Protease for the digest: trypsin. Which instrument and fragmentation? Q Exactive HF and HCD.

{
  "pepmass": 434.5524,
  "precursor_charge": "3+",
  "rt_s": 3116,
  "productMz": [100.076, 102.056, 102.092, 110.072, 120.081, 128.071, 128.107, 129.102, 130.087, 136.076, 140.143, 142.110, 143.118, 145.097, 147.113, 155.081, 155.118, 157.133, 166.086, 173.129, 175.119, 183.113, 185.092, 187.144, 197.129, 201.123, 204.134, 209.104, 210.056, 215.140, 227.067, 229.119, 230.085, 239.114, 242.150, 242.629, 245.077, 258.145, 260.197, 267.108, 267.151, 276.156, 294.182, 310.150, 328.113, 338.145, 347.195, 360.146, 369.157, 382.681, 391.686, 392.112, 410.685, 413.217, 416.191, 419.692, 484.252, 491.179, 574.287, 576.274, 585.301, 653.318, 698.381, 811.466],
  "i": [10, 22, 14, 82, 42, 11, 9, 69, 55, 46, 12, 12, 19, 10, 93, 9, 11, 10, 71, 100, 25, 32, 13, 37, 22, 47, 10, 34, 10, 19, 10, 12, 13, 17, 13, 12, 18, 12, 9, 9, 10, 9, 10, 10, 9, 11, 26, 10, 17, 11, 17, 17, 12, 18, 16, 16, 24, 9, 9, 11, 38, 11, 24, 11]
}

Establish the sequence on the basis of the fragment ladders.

The precursor's neutral mass is 1300.635 Da, given m/z 434.5524 and charge 3+.

With water plus a proton (19.018) as the starting point, the y ladder from the C-terminus reads:
y1 147.113: +128.095 = K
y2 276.156: +129.043 = E
y3 347.195: +71.039 = A
y4 484.252: +137.057 = H
y5 585.301: +101.049 = T
y6 698.381: +113.080 = L/I
y7 811.466: +113.085 = L/I
Last y -> MH+ (whole peptide): 490.18 = an unread stretch

What the steps support is <490.18>LLTHAEK; they leave the rest open. L is written for L/I.

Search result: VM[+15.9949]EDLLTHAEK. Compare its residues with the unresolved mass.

The gap of 490.18 is VM[+15.9949]ED, calculated 490.173.
The whole peptide comes to 1300.633 Da, against 1300.635 measured.

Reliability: confident
Peak labels:
| m/z | ion |
|---|---|
| 147.113 | y1 |
| 276.156 | y2 |
| 347.195 | y3 |
| 484.252 | y4 |
| 242.629 | y4²⁺ |
| 585.301 | y5 |
| 698.381 | y6 |
| 811.466 | y7 |
| 491.179 | b4 |
| 129.102 | y1-H2O |
| 130.087 | y1-NH3 |
| 258.145 | y2-H2O |
| 183.113 | b2-CH4SO |
| 413.217 | precursor-CH4SO³⁺ |
| 310.150 | int(THA) |
| 338.145 | int(HAE) |
| 392.112 | int(M[+15.9949]ED) |
| 102.056 | imm E |
| 110.072 | imm H |